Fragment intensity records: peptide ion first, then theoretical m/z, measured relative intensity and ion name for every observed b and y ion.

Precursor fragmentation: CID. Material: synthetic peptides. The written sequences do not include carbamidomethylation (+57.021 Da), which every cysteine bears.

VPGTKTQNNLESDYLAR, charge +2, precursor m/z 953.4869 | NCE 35
355.198 4 b4
359.240 4 y3
470.746 1 b9++
483.293 12 b5
522.303 47 y4
527.288 1 b10++
540.770 2 y9++
584.340 3 b6
591.809 1 b11++
635.325 1 b12++
637.330 7 y5
661.820 1 y11++
692.839 2 b13++
712.344 7 y12++
712.399 7 b7
724.362 29 y6
774.370 3 b14++
776.392 14 y13++
826.916 19 y14++
853.405 24 y7
855.426 51 y15++
903.953 100 y16++
940.485 7 b9
966.489 10 y8
1053.569 3 b10
1080.532 25 y9
1182.611 14 b11
1194.575 22 y10
1269.643 4 b12
1322.634 19 y11
1384.670 36 b13
1423.681 49 y12
1547.734 4 b14
1551.776 4 y13
1652.824 2 y14
1660.818 3 b15
1709.845 11 y15
1731.855 6 b16

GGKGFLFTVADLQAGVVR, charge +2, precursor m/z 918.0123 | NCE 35
274.187 2 y2
300.167 3 b4
373.256 2 y3
430.277 11 y4
447.235 17 b5
454.255 1 b9++
464.764 1 y9++
501.314 15 y5
514.298 1 y10++
547.287 1 b11++
560.319 38 b6
629.373 22 y6
638.356 1 y12++
667.859 1 b13++
703.377 1 b14++
707.388 46 b7
742.457 75 y7
768.433 1 y14++
781.422 1 b16++
808.435 20 b8
830.956 1 b17++
857.484 54 y8
860.991 24 y16++
889.502 17 y17++
907.504 31 b9
928.521 93 y9
978.541 22 b10
1027.589 54 y10
1093.568 35 b11
1128.637 97 y11
1206.652 13 b12
1275.706 100 y12
1334.710 11 b13
1388.790 35 y13
1405.747 8 b14
1462.769 3 b15
1535.858 9 y14
1561.837 6 b16
1592.880 15 y15
1660.906 8 b17

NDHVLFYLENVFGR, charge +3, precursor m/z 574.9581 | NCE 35
175.119 1 y1
190.108 1 y3++
232.140 8 y2
239.642 1 y4++
296.664 2 y5++
361.185 3 y6++
363.682 1 b6++
367.136 1 b3
379.209 64 y3
417.727 8 y7++
445.214 11 b7++
466.204 1 b4
478.277 10 y4
499.259 7 y8++
501.756 39 b8++
566.277 39 b9++
579.289 2 b5
592.320 27 y5
623.299 17 b10++
629.335 1 y10++
672.833 100 b11++
721.363 21 y6
726.357 7 b6
746.367 14 b12++
747.399 3 y12++
774.878 5 b13++
834.447 4 y7
889.420 12 b7
997.510 1 y8
1002.504 6 b8
1131.547 2 b9
1144.579 1 y9

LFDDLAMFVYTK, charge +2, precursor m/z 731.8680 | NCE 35
248.160 7 y2
261.160 12 b2
376.187 10 b3
411.224 47 y3
430.223 1 y7++
491.214 23 b4
510.292 35 y4
544.278 6 y9++
604.298 31 b5
657.361 63 y5
675.326 43 y11++
675.335 43 b6
788.401 81 y6
806.375 24 b7
859.438 100 y7
953.444 20 b8
972.522 20 y8
1052.512 32 b9
1087.549 18 y9
1202.576 78 y10
1215.575 9 b10
1316.623 5 b11
1349.645 4 y11